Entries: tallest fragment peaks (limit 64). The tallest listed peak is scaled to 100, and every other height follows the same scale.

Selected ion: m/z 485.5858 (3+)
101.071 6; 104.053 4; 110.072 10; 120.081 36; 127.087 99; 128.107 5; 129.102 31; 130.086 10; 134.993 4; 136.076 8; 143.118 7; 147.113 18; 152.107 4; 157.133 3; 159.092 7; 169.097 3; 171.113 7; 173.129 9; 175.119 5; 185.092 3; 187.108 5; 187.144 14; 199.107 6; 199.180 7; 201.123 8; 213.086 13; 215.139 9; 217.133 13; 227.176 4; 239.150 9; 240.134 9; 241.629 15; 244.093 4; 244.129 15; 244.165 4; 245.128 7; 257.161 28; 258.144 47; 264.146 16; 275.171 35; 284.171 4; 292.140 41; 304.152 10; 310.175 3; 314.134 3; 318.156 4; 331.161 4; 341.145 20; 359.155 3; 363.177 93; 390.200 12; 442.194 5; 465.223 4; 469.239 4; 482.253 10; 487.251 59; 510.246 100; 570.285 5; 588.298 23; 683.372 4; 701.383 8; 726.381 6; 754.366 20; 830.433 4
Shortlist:
#1 PH[Carbamidomethyl]AFPFLTPDQK (about even, 40%)
#2 [Carbamidomethyl]-PHAFPFLTPDQK (less likely, 35%)
Precursor neutral mass: 1453.736 Da
Marked peaks for the leading candidate:
101.071 6 <Q immonium>; 104.053 4 <none>; 110.072 10 <H immonium>; 120.081 36 <F immonium>; 127.087 99 <none>; 128.107 5 <none>; 129.102 31 <y1-H2O>; 130.086 10 <y1-NH3>; 134.993 4 <none>; 136.076 8 <none>; 143.118 7 <none>; 147.113 18 <y1>; 152.107 4 <none>; 157.133 3 <none>; 159.092 7 <none>; 169.097 3 <none>; 171.113 7 <TP-CO internal>; 173.129 9 <none>; 175.119 5 <none>; 185.092 3 <PD-CO internal>; 187.108 5 <none>; 187.144 14 <LT-CO internal>; 199.107 6 <TP internal>; 199.180 7 <none>; 201.123 8 <none>; 213.086 13 <PD internal>; 215.139 9 <LT internal>; 217.133 13 <FP-CO internal>; 227.176 4 <none>; 239.150 9 <none>; 240.134 9 <none>; 241.629 15 <none>; 244.093 4 <DQ internal>; 244.129 15 <y4²⁺>; 244.165 4 <none>; 245.128 7 <FP internal>; 257.161 28 <y2-H2O>; 258.144 47 <y2-NH3>; 264.146 16 <a2>; 275.171 35 <y2>; 284.171 4 <none>; 292.140 41 <b2>; 304.152 10 <b5²⁺>; 310.175 3 <none>; 314.134 3 <TPD internal>; 318.156 4 <none>; 331.161 4 <none>; 341.145 20 <PDQ internal>; 359.155 3 <none>; 363.177 93 <b3>; 390.200 12 <y3>; 442.194 5 <TPDQ internal>; 465.223 4 <none>; 469.239 4 <y4-H2O>; 482.253 10 <a4>; 487.251 59 <y4>; 510.246 100 <b4>; 570.285 5 <y5-H2O>; 588.298 23 <y5>; 683.372 4 <y6-H2O>; 701.383 8 <y6>; 726.381 6 <none>; 754.366 20 <b6>; 830.433 4 <y7-H2O>

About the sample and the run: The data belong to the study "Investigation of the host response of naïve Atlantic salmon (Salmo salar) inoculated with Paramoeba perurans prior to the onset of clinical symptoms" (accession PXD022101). Species sampled: Salmo salar. Sample details: material: blood serum. Digestion: trypsin. Mass spectrometer Q Exactive, fragmentation HCD.